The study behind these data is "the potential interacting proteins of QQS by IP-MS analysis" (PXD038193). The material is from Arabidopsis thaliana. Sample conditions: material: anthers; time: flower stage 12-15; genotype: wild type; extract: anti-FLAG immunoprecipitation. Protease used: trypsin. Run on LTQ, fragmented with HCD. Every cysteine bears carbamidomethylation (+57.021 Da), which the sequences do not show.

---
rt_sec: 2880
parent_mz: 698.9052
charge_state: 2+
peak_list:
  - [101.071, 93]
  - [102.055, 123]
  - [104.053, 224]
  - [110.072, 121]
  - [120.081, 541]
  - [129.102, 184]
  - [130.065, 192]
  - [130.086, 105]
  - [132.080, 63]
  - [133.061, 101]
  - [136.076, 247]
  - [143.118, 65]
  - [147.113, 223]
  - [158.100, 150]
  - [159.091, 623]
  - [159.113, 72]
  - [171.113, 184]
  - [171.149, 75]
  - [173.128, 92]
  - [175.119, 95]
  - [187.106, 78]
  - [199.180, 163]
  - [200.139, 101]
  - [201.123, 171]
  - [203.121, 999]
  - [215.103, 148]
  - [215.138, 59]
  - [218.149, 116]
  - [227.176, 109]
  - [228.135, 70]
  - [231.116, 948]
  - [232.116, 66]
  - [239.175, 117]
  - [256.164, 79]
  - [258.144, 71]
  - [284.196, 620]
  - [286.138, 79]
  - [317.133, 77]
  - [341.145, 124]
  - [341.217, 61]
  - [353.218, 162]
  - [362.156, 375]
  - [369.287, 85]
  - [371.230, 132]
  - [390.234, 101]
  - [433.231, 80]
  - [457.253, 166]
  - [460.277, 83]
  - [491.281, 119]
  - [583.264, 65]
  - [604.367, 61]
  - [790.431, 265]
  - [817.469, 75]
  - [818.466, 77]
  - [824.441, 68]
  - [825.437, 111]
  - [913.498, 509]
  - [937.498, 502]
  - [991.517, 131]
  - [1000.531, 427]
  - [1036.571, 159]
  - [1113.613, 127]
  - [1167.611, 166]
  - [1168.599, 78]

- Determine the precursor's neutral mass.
  1395.796 Da, from (m/z − 1.00728) × 2.

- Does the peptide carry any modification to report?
  None to report.

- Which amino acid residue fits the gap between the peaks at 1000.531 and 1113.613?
  The two peaks differ by 113.082; this matches leucine or isoleucine (L/I), residue mass 113.084.

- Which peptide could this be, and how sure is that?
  {"LGLLSPDQIELAK": "very high, 99%"}

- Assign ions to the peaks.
  147.11 [y1 +K], 218.15 [y2 +A], 460.28 [y4 +EL], 913.50 [y8], 457.25 [y8(2+)], 1000.53 [y9 +S], 1113.61 [y10 +L], 171.11 [b2 +LG], 284.20 [b3 +L], 129.10 [y1-18], 130.09 [y1-17], 200.14 [y2-18], 201.12 [y2-17], 143.12 [a2], 341.15 [PDQ internal], 371.23 [GLLS internal], 101.07 [immonium Q], 102.06 [immonium E]

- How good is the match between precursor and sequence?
  The m/z calculates to 698.9059, so the error is -1.1 ppm.

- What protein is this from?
  UDP-sugar pyrophosphorylase (USP, Q9C5I1), residues 20 to 32 (shared; other genes: 3).

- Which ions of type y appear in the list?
  y1, y2, y4, y8, y9 and y10.